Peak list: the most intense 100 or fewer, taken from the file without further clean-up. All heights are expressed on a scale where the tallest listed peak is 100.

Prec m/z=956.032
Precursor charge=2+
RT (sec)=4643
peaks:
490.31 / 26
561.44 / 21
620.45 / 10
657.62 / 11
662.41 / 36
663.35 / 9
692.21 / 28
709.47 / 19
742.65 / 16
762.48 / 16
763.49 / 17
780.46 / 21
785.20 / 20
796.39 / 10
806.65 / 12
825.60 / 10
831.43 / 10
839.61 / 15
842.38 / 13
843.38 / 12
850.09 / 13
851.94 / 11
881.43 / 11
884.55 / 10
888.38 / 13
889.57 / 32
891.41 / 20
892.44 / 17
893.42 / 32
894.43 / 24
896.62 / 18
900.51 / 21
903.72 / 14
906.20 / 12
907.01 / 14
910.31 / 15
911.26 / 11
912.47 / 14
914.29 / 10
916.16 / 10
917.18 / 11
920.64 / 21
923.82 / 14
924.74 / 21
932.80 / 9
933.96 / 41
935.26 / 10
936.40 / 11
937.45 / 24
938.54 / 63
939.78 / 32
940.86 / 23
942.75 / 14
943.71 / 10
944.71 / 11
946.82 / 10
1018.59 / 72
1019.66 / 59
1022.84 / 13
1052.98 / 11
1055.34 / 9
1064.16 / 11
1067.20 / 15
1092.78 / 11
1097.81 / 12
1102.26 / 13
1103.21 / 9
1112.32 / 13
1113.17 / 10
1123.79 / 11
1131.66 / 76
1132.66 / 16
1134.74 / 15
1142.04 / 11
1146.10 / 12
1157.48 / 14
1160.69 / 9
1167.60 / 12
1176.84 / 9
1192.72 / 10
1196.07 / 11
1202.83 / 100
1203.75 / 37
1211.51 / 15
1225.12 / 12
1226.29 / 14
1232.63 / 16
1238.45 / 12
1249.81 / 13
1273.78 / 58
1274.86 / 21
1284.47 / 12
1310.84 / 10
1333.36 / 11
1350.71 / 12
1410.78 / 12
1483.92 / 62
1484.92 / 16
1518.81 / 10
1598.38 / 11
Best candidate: EIANPIAAIENLTATTLR (0.99)
Calculated monoisotopic mass: 1910.0473 Da
Explained intensity: 42%
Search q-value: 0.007
Peptide ends: one end was not made by the enzyme
Fragment matches:
- 490.31: y(4)
- 561.44: y(5)
- 662.41: y(6)
- 889.57: y(8)
- 1018.59: y(9)
- 1131.66: y(10)
- 1202.83: y(11)
- 1273.78: y(12)
- 1483.92: y(14)
- 742.65: y(14)^2+
- 709.47: b(7)
- 780.46: b(8)
- 893.42: b(9)
- 1249.81: b(12)
- 1350.71: b(13)
- 620.45: b(6)-H2O
- 762.48: b(8)-H2O
- 763.49: b(8)-NH3
- 663.35: y(6) M+1
- 1019.66: y(9) M+1
- 1132.66: y(10) M+1
- 1203.75: y(11) M+1
- 1274.86: y(12) M+1
- 1484.92: y(14) M+1

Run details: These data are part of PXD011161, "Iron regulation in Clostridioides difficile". Species sampled: Clostridioides difficile 050-P50-2011. Proteolysis: trypsin. Mass spectrometer: LTQ Orbitrap Elite. Fragmentation method: CID. Fragment m/z values are accurate only to about 0.5.